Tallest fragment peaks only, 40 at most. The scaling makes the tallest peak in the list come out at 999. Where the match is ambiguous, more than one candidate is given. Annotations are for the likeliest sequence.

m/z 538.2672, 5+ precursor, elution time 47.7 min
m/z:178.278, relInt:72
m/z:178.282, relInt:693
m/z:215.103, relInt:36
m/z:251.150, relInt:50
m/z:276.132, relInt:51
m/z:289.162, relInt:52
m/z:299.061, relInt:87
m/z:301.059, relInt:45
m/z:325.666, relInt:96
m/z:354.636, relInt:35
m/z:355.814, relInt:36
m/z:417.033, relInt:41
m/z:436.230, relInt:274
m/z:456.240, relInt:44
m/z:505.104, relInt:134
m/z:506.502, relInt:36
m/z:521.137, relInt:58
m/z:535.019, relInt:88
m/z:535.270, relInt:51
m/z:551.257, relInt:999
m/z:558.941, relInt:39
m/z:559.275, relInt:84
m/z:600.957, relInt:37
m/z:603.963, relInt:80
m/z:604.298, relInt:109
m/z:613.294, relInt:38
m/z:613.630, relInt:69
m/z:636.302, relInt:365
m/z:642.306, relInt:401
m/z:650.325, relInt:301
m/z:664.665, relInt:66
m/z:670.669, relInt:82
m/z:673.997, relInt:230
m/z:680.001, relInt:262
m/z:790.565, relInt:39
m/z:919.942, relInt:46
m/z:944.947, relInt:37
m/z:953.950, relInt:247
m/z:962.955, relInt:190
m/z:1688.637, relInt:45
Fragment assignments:
mz,ion
289.16,y2 +NR
436.23,y3 +F
551.26,y4 +D
276.13,y4^2+
650.33,y5 +V
325.67,y5^2+
251.15,b2 +LH
558.94,b16^3+
613.29,b17^3+ +Y
962.96,b18^2+ +S
642.31,b18^3+
680.00,b19^3+ +L
953.95,b18-H2O^2+
215.10,internal VD
613.63,b17^3+ isotope
Candidate sequences:
1) LHLEEDAGKLTHTGDGYSLVDFNR (high)
Mods: none
Explained intensity: 54%
Bonds covered: 8 of 23
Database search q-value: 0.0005
Protein's organism: Bacillus subtilis
Precursor neutral mass: 2686.300 Da

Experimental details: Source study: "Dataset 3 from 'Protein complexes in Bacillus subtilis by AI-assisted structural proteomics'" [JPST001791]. The sample analysed here came from Bacillus subtilis subsp. subtilis str. 168. Recorded for this sample: strain: 168; material: cells, soluble proteome; treatment: in-cell crosslinking with DSSO; extract: crosslinked peptides enriched by cation exchange and size exclusion chromatography. Digested with trypsin. The peptides were measured on Orbitrap Fusion Lumos.